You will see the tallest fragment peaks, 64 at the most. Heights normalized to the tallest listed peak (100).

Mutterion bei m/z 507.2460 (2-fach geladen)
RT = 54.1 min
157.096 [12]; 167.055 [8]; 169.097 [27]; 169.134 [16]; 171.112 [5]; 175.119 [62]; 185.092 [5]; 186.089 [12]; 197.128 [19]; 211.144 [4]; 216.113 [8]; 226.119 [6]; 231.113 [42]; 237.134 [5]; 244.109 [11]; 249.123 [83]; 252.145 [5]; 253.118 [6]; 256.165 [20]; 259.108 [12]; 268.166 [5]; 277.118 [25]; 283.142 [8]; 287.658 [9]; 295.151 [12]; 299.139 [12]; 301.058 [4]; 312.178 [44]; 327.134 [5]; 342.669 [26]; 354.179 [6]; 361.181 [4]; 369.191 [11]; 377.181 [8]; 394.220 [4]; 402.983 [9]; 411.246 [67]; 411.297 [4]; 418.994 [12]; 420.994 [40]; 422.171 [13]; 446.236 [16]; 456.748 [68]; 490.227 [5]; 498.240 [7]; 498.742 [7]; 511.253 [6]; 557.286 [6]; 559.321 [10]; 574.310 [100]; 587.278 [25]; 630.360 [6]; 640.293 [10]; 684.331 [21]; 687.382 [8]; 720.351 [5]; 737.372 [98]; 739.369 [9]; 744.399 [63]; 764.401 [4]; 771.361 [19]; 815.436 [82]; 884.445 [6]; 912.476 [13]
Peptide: EFYYVHR, 0.99
PTMs: none | Formula: C49H64N12O12 | Theoretical neutral mass: 1012.4767 Da | Error: +0.8 ppm | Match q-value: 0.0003 | Protein match: Nucleoside diphosphate kinase (ndk, O67528) | Residues: 49-55 | Protein's organism: Aquifex aeolicus | Precursor neutral mass: 1012.477 Da
Ions assigned: {"175.119": "y1", "312.178": "y2", "411.246": "y3", "574.310": "y4", "287.658": "y4^2", "737.372": "y5", "369.191": "y5^2", "884.445": "y6", "277.118": "b2", "295.151": "y2-17", "394.220": "y3-17", "557.286": "y4-17", "720.351": "y5-17", "259.108": "b2-18", "422.171": "b3-18", "249.123": "a2", "498.240": "prec-18^2", "237.134": "internal VH", "299.139": "internal YY-28", "327.134": "internal YY", "498.742": "prec-18^2 iso1"}

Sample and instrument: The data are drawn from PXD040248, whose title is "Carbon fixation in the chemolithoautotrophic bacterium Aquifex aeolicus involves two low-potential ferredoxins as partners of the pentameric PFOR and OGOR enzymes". The specimen is from Aquifex aeolicus. Proteins were proteolysed with trypsin. Peptides were fragmented with HCD and the spectra were recorded on Q Exactive.